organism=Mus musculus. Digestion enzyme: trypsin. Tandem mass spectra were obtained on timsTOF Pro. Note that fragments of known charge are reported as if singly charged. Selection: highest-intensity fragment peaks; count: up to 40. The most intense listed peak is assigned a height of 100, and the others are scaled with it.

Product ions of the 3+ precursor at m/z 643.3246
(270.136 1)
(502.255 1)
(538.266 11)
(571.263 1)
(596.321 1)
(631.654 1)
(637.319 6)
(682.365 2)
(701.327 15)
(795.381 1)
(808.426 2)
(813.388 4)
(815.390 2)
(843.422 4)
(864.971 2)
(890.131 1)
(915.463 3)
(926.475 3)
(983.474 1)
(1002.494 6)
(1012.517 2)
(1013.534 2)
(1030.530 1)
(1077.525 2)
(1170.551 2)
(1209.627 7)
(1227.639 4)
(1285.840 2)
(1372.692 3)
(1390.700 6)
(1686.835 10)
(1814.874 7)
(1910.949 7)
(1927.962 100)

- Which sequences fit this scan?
  LEGFHTQISK(+86.04)YFSER - good

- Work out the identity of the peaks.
  538.27 -> y4; 637.32 -> precursor-H2O^3; 701.33 -> y5; 795.38 -> b7-H2O; 813.39 -> b7; 843.42 -> y13^2; 915.46 -> y6; 926.48 -> b8; 1002.49 -> y7; 1209.63 -> b10-H2O; 1227.64 -> b10; 1372.69 -> b11-H2O; 1390.70 -> b11; 1814.87 -> y14; 1927.96 -> precursor

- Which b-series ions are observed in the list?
  b7, b8, b10 and b11.

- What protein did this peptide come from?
  Proteasome activator complex subunit 1 (Psme1, P97371), residues 167 to 181.